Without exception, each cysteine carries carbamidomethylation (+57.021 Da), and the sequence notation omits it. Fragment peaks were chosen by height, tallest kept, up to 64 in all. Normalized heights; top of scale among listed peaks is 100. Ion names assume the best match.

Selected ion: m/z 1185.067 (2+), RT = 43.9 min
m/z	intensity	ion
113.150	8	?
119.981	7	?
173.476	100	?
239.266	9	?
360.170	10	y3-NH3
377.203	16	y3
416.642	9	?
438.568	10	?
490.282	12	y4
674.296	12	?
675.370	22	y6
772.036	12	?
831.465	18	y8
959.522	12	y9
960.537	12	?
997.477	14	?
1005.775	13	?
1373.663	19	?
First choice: NESM[Oxidation]LTFENTQVQGVANITEK, probable, 90%
Molecular formula: C99H161N27O38S; Monoisotopic mass: 2368.1217 Da; Bond coverage: 5 of 20; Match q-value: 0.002; Protein match: Nuclear transport factor 2 (nxt2, B6K2F6); Protein positions: 32-52; Taxon: Schizosaccharomyces japonicus; Precursor neutral mass: 2368.119 Da; Stretches of unproven order: N1-V12, G14-V15, A16-N17, T19-K21

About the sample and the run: This one is from Schizosaccharomyces japonicus. The sample: material: vegetative cells; genotype: parental strain (untagged); treatment: no bait (parental control); extract: streptavidin enrichment of biotinylated proteins. Proteins were digested with trypsin. MS instrument: Orbitrap Fusion | fragmentation: HCD.